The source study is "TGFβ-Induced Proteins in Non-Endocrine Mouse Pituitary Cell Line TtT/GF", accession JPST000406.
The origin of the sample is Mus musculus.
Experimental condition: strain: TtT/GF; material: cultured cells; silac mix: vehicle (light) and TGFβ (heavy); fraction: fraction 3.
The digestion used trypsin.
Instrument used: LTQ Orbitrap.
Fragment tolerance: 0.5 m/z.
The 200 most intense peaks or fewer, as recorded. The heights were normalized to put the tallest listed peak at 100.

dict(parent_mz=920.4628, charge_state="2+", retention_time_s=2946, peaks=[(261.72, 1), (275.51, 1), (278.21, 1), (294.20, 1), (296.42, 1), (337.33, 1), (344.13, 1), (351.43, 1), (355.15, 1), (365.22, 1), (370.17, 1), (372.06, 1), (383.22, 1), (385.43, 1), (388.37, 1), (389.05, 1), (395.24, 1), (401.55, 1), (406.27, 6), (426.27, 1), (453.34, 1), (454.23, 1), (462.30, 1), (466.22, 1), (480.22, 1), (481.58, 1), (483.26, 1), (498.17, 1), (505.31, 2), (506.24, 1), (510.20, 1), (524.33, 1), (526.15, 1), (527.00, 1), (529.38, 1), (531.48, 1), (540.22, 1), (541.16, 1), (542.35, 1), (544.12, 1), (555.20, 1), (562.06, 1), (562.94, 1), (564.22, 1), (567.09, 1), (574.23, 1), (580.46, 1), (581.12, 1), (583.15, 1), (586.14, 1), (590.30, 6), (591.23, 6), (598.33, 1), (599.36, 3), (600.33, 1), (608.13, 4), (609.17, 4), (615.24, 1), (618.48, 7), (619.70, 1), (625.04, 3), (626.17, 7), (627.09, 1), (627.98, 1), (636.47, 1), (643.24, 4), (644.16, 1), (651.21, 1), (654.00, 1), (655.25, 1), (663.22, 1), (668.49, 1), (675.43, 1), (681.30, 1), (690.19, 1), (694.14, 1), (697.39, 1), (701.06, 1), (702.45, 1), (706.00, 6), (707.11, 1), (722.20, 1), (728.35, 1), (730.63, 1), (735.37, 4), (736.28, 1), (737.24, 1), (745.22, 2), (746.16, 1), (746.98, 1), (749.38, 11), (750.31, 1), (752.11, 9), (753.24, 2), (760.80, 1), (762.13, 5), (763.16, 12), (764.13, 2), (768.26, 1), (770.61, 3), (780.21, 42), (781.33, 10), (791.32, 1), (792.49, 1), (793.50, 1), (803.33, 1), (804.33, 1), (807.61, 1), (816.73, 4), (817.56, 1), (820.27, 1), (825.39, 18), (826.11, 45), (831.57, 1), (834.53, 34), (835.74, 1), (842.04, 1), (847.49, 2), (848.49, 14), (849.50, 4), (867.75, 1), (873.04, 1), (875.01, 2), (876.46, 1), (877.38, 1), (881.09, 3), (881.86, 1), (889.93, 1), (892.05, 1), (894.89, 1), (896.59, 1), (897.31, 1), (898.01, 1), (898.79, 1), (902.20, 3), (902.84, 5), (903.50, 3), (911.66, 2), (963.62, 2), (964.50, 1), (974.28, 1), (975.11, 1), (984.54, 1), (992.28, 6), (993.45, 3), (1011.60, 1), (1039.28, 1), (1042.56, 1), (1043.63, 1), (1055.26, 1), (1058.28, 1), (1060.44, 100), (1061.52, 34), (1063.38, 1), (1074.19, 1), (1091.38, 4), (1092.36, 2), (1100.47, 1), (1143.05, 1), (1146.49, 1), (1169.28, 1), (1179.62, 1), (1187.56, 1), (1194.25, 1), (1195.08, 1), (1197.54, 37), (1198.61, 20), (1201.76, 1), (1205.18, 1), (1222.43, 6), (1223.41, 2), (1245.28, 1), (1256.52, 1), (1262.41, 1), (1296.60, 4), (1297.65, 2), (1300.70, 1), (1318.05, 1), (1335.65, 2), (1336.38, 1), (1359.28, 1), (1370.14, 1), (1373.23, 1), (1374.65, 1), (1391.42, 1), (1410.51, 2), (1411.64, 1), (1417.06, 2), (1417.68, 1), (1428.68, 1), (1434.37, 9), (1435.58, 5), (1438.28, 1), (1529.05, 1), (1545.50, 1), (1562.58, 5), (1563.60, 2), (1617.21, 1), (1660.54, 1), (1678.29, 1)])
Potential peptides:
1) GDQENVHPDVMLVQPR(+6) (very strong, 99%)
PTMs: a heavy SILAC label on R16 | Monoisotopic mass: 1838.9041 Da | Mass error: +3.8 ppm | Intensity explained: 69% | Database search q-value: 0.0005 | Taxon: Mus musculus | Observed mass: 1838.911 Da
Peak annotations: 406.27 -> y3; 505.31 -> y4; 618.48 -> y5; 749.38 -> y6; 848.49 -> y7; 1060.44 -> y9; 1197.54 -> y10; 599.36 -> y10²⁺; 1296.60 -> y11; 706.00 -> y12²⁺; 834.53 -> y14²⁺; 643.24 -> b6; 780.21 -> b7; 992.28 -> b9; 1091.38 -> b10; 1222.43 -> b11; 1434.37 -> b13; 1562.58 -> b14; 590.30 -> y10-H2O²⁺; 825.39 -> y14-H2O²⁺; 625.04 -> b6-H2O; 626.17 -> b6-NH3; 762.13 -> b7-H2O; 763.16 -> b7-NH3; 752.11 -> a7; 506.24 -> y4+i; 627.09 -> b6-NH3+i; 644.16 -> b6+i; 750.31 -> y6+i; 764.13 -> b7-NH3+i; 781.33 -> b7+i; 849.50 -> y7+i; 993.45 -> b9+i; 1061.52 -> y9+i; 1092.36 -> b10+i; 1198.61 -> y10+i; 1223.41 -> b11+i; 1297.65 -> y11+i; 1563.60 -> b14+i